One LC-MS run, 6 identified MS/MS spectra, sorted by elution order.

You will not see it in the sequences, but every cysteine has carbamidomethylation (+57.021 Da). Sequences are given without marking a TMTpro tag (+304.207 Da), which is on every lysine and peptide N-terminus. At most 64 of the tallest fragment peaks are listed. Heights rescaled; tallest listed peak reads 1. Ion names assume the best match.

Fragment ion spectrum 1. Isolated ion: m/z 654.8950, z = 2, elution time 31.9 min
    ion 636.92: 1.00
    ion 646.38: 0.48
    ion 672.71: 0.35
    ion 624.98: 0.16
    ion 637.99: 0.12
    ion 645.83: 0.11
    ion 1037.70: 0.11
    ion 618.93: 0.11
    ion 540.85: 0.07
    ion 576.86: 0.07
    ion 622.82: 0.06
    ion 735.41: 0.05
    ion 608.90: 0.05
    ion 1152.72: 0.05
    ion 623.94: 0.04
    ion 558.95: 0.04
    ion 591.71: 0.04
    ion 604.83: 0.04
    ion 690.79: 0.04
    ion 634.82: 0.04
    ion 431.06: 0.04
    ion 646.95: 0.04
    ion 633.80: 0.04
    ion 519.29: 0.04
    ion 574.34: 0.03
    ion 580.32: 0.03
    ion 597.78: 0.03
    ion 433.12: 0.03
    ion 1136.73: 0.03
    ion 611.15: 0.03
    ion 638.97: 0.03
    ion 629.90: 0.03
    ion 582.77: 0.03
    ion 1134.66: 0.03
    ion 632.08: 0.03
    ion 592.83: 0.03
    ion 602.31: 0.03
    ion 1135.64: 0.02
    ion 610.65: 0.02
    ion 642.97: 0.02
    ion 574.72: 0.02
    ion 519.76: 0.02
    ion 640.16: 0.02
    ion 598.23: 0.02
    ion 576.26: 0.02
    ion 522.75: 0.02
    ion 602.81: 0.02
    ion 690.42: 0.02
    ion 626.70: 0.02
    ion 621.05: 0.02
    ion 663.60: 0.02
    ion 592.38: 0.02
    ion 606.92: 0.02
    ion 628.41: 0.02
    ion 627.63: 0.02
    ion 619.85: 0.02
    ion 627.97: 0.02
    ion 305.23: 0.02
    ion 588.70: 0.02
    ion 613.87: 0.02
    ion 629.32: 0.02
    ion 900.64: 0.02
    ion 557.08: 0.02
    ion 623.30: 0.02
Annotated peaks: 574.34 (b(2)) | 645.83 (precursor-H2O++) | 735.41 (y(7)) | 900.64 (b(6)) | 1037.70 (b(7)) | 1134.66 (b(8)) | 1135.64 (b(8) 13C)
Candidates, best first:
1. IRPSAAHPR	0.95
Theoretical neutral mass: 1307.7747 Da
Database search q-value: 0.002

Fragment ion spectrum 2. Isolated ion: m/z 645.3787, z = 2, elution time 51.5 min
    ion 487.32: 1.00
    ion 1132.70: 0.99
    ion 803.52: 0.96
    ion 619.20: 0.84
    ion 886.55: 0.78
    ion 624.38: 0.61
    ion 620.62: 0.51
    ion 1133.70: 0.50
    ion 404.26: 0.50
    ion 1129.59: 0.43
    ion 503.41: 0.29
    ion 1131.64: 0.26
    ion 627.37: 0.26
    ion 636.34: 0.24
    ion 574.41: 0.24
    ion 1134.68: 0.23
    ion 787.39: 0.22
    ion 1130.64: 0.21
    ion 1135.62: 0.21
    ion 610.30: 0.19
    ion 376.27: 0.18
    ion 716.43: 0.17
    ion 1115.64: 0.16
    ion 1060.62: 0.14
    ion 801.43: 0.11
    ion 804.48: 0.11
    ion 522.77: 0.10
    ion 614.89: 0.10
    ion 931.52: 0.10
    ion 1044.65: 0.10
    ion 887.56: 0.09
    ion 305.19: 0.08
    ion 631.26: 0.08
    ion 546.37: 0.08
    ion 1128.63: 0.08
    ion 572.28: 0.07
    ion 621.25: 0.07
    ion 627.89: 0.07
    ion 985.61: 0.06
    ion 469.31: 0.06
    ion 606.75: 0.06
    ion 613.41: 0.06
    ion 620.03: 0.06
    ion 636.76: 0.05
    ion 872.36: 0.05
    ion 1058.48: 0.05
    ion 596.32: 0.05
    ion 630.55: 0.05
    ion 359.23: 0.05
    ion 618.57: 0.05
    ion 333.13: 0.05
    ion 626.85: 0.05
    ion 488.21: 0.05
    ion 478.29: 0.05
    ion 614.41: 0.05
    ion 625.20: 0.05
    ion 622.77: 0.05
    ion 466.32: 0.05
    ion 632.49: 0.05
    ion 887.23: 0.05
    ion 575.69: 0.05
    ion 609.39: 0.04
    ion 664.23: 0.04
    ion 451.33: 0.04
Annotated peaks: 359.23 (y(3)) | 376.27 (a(1)) | 404.26 (b(1)) | 469.31 (y(4)-H2O) | 487.32 (y(4)) | 488.21 (y(4) 13C) | 503.41 (b(2)) | 546.37 (a(3)) | 574.41 (b(3)) | 613.41 (b(4)-H2O) | 636.34 (precursor-H2O++) | 716.43 (y(7)) | 787.39 (y(8)) | 803.52 (b(6)) | 804.48 (b(6) 13C) | 886.55 (y(9)) | 931.52 (b(7)) | 1044.65 (b(8)) | 1115.64 (b(9))
Candidates, best first:
1. VVAGGDQLAR	0.99
Theoretical neutral mass: 1288.7424 Da
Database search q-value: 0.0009

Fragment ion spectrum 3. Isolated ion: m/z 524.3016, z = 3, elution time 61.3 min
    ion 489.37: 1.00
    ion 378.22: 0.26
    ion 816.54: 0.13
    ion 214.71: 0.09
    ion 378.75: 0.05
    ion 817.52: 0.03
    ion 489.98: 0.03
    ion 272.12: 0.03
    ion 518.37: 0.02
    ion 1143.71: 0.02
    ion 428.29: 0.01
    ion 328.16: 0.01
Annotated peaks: 214.71 (y(3)++) | 272.12 (y(4)++) | 378.22 (y(6)++) | 428.29 (y(3)) | 489.37 (a(2)) | 518.37 (precursor-H2O+++) | 816.54 (b(5)) | 817.52 (b(5) 13C) | 1143.71 (b(8))
Candidates, best first:
1. VLLADPDDPRR	0.90
Theoretical neutral mass: 1569.8799 Da
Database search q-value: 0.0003

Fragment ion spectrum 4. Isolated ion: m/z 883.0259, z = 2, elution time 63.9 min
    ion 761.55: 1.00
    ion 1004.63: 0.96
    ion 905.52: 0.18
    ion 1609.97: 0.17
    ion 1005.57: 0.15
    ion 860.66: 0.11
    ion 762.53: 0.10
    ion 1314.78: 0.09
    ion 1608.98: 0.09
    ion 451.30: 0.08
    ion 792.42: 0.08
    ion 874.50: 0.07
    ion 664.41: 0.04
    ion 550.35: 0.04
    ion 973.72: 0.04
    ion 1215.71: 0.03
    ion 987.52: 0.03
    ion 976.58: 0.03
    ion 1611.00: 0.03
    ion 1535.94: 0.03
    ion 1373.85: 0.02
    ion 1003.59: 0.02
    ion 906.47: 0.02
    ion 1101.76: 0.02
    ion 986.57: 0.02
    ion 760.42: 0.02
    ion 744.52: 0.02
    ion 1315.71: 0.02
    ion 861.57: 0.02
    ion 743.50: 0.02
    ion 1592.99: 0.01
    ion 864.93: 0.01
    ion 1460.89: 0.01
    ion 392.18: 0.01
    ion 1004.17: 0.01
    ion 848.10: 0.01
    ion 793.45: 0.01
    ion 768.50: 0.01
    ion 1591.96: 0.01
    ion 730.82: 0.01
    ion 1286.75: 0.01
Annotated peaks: 451.30 (y(1)) | 743.50 (y(4)-H2O) | 744.52 (y(4)-NH3) | 761.55 (y(4)) | 762.53 (y(4) 13C) | 792.42 (b(5)) | 793.45 (b(5) 13C) | 860.66 (y(5)) | 861.57 (y(5) 13C) | 905.52 (b(6)) | 906.47 (b(6) 13C) | 973.72 (y(6)) | 976.58 (a(7)) | 986.57 (b(7)-H2O) | 987.52 (b(7)-NH3) | 1004.63 (b(7)) | 1005.57 (b(7) 13C) | 1314.78 (b(10)) | 1315.71 (b(10) 13C) | 1373.85 (y(10))
Candidates, best first:
1. SGTNQLVPNVK	0.99
Theoretical neutral mass: 1764.0391 Da
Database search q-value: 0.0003

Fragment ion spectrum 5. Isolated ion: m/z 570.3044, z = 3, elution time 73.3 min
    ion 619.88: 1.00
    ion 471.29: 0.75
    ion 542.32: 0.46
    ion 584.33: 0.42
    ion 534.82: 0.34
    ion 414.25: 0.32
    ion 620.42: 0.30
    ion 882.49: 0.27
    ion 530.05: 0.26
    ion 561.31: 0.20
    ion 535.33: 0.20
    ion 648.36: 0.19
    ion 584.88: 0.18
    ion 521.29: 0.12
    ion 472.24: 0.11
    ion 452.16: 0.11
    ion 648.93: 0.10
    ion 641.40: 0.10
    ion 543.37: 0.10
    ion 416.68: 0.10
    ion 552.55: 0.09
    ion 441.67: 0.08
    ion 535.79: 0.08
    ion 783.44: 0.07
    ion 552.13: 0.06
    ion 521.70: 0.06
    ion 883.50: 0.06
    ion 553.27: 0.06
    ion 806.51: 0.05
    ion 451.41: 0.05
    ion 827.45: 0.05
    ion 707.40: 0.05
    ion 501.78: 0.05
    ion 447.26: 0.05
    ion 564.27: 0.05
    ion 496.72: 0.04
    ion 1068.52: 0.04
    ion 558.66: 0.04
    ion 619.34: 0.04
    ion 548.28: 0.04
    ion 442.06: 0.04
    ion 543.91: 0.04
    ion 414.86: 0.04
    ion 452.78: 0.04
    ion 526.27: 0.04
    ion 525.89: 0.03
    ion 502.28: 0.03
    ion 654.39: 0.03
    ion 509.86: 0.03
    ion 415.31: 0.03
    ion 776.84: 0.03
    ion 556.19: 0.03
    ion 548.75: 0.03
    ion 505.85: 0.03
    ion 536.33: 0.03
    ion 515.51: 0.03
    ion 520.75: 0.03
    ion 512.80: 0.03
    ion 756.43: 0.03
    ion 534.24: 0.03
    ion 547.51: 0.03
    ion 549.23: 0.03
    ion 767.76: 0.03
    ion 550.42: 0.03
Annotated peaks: 414.25 (y(4)) | 471.29 (y(5)) | 472.24 (y(5) 13C) | 521.29 (b(2)-H2O) | 534.82 (b(6)++) | 542.32 (y(6)) | 543.37 (y(6) 13C) | 584.33 (b(7)++) | 619.88 (b(8)++) | 641.40 (y(7)) | 648.36 (b(9)++) | 654.39 (b(3)) | 783.44 (b(4)) | 827.45 (y(8)) | 882.49 (b(5)) | 883.50 (b(5) 13C) | 1068.52 (b(6))
Candidates, best first:
1. AYDEVWVAGPAAR	0.99
Theoretical neutral mass: 1707.8905 Da
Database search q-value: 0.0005

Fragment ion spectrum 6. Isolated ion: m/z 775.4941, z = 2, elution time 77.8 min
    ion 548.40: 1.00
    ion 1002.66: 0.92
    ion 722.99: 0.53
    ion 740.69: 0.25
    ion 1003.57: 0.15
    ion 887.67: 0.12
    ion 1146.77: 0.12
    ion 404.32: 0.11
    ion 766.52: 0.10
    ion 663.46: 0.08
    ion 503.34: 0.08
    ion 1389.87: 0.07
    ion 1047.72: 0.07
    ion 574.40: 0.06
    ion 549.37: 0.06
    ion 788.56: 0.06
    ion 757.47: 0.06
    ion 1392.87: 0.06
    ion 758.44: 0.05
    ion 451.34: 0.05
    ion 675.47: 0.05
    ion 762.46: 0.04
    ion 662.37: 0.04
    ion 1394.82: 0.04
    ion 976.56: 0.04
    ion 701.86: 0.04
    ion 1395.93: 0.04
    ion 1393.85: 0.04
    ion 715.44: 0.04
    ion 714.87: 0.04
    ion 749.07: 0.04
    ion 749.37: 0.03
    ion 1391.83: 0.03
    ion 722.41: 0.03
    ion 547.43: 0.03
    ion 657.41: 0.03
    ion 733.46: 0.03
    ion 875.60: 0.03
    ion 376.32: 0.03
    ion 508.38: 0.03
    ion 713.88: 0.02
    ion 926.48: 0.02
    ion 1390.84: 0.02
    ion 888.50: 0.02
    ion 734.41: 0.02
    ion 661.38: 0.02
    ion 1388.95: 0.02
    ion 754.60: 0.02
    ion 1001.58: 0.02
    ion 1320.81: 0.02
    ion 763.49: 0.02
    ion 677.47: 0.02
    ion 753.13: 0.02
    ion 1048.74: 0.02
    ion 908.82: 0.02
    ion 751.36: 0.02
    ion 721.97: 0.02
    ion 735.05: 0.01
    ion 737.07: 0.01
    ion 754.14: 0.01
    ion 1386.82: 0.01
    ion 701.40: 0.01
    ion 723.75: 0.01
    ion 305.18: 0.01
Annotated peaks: 376.32 (a(1)) | 404.32 (b(1)) | 451.34 (y(1)) | 503.34 (b(2)) | 548.40 (y(2)) | 549.37 (y(2) 13C) | 574.40 (b(3)) | 657.41 (b(4)-H2O) | 663.46 (y(3)) | 675.47 (b(4)) | 762.46 (y(4)) | 763.49 (y(4) 13C) | 766.52 (precursor-H2O++) | 788.56 (b(5)) | 875.60 (y(5)) | 887.67 (b(6)) | 888.50 (b(6) 13C) | 976.56 (y(6)) | 1002.66 (b(7)) | 1003.57 (b(7) 13C) | 1047.72 (y(7)) | 1048.74 (y(7) 13C) | 1146.77 (y(8))
Candidates, best first:
1. VVATLVDPK	0.99
Theoretical neutral mass: 1548.9736 Da
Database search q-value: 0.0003

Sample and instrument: The origin of the sample is Streptomyces formicae. Sample conditions: material: whole-cell biomass; medium: SFM agar; time: 5 days growth. Digestion enzyme: trypsin. Fragmentation: CID; instrument: Orbitrap Eclipse. Fragment masses are of low resolution, good to about 0.5 m/z.